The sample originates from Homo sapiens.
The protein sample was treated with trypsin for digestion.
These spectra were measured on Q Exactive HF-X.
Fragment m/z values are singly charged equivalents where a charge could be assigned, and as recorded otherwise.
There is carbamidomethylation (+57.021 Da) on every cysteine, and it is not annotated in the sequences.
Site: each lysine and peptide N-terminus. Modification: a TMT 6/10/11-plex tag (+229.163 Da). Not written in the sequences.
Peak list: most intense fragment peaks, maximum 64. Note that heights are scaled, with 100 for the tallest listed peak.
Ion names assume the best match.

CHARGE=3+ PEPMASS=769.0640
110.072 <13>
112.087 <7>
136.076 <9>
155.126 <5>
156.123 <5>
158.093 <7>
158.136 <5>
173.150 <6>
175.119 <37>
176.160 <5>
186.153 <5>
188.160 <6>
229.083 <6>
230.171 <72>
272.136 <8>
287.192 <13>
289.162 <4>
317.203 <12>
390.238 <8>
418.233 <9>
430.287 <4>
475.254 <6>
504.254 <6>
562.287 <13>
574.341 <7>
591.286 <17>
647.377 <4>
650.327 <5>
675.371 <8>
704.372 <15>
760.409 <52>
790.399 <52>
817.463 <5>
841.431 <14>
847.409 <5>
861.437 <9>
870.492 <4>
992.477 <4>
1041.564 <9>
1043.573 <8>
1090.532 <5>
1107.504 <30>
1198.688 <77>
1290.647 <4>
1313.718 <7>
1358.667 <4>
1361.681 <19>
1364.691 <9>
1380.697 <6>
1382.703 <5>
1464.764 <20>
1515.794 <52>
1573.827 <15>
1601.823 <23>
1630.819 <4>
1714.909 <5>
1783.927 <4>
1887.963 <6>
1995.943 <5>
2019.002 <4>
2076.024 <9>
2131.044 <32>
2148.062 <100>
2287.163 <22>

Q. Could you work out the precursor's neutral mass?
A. Computed: 2304.170 Da. Method: (m/z − 1.00728) × 3.

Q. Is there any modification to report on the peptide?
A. No, there is none to report.

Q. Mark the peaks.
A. 1198.688 = y8, 230.171 = intact tag, 1515.794 = y11, 790.399 = b6, 175.119 = y1, 1107.504 = b9, 1601.823 = b11, 1464.764 = b10, 591.286 = y5, 704.372 = y6, 1573.827 = a11, 841.431 = y7, 562.287 = b4, 110.072 = imm(H), 287.192 = b1, 418.233 = b2, 861.437 = b7, 390.238 = a2, 675.371 = b5, 272.136 = y2-NH3, 1313.718 = y9, 158.093 = y1-NH3, 112.087 = imm(R-NH3), 475.254 = b3, 504.254 = y4, 1887.963 = y15, 1714.909 = b12, 1783.927 = b13-H2O, 289.162 = y2, 992.477 = b8, 1630.819 = y12, 2019.002 = y16, 647.377 = a5

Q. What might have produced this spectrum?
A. GMGSLDAMDKHLSSQNR
Probability: 99%

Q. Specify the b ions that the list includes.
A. b1, b2, b3, b4, b5, b6, b7, b8, b9, b10, b11 and b12.

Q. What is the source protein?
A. Inosine-5'-monophosphate dehydrogenase 2 (IMPDH2, P12268), residues 413 to 429.